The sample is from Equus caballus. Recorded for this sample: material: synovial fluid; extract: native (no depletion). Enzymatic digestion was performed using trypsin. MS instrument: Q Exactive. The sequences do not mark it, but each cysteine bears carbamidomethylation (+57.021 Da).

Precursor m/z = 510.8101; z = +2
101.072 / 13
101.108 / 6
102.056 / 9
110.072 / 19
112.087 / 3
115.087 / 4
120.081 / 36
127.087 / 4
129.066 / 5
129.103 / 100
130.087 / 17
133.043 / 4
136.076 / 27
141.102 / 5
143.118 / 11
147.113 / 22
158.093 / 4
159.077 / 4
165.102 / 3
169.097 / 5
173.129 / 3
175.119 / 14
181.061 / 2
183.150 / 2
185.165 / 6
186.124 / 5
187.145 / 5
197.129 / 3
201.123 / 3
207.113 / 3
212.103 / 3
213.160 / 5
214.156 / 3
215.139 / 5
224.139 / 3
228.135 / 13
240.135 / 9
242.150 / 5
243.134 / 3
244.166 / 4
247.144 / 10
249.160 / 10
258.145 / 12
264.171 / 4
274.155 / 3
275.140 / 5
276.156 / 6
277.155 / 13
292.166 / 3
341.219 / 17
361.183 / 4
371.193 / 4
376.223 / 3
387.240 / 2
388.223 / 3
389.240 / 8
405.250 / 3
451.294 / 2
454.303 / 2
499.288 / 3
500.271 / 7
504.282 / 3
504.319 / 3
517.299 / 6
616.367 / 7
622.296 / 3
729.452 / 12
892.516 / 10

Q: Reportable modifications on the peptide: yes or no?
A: None.

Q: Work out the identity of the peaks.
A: 101.072 -> immonium Q, 101.108 -> a1, 102.056 -> immonium E, 129.103 -> y1-H2O, 130.087 -> y1-NH3, 136.076 -> immonium Y, 147.113 -> y1, 258.145 -> y2-H2O, 264.171 -> a2, 274.155 -> b2-H2O, 275.140 -> b2-NH3, 276.156 -> y2, 292.166 -> b2, 341.219 -> int(LVQ), 371.193 -> int(QLE), 376.223 -> int(YLV), 387.240 -> b3-H2O, 388.223 -> b3-NH3, 389.240 -> y3, 405.250 -> b3, 454.303 -> int(LVQL), 499.288 -> y4-H2O, 500.271 -> y4-NH3, 504.282 -> int(YLVQ), 504.319 -> b4, 517.299 -> y4, 616.367 -> y5, 729.452 -> y6, 892.516 -> y7

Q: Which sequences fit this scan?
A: KYLVQLEK 0.99

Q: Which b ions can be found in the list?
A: b2, b3 and b4.

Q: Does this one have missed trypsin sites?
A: After K1; 1 in total.